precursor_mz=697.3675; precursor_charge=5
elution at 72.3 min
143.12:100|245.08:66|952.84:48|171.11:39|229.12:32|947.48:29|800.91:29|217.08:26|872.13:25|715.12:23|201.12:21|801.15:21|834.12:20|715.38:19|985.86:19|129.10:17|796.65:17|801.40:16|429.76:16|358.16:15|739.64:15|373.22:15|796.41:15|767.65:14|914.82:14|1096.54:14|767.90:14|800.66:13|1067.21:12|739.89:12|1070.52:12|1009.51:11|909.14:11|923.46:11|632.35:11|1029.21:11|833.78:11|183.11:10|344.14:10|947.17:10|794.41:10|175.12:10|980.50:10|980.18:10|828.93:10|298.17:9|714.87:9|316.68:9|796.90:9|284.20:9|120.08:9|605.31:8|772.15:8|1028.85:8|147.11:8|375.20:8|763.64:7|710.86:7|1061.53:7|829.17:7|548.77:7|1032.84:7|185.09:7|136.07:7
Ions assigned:
y1: 147.11
y3: 375.20
y6: 794.41
y7: 923.46
y8: 1070.52
y20 3+: 833.78
y21 3+: 872.13
y22 3+: 914.82
y23 3+: 952.84
y24 3+: 985.86
y25 3+: 1028.85
y26 3+: 1067.21
b2: 171.11
b3: 284.20
y1-H2O: 129.10
a2: 143.12
internal DEV: 344.14
internal IDE: 358.16
imm(F): 120.08
imm(Y): 136.07
y20 3+ isotope: 834.12
Sequence: GLIDEVNQDFTNRINKLKNSLFEYQKNNK (fairly confident)
Chemical formula: C153H244N44O49
Calculated mass: 3481.7954 Da
Error: +1.6 ppm
Share of listed intensity explained: 39%
Protein match: Fibrinogen alpha chain (FGA, P02671)
Protein positions: 72-100
Taxon: Homo sapiens

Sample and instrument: The sample was obtained from Homo sapiens. Sample conditions: material: ejaculated spermatozoa. The peptides result from digestion with trypsin. The data were collected using HCD fragmentation.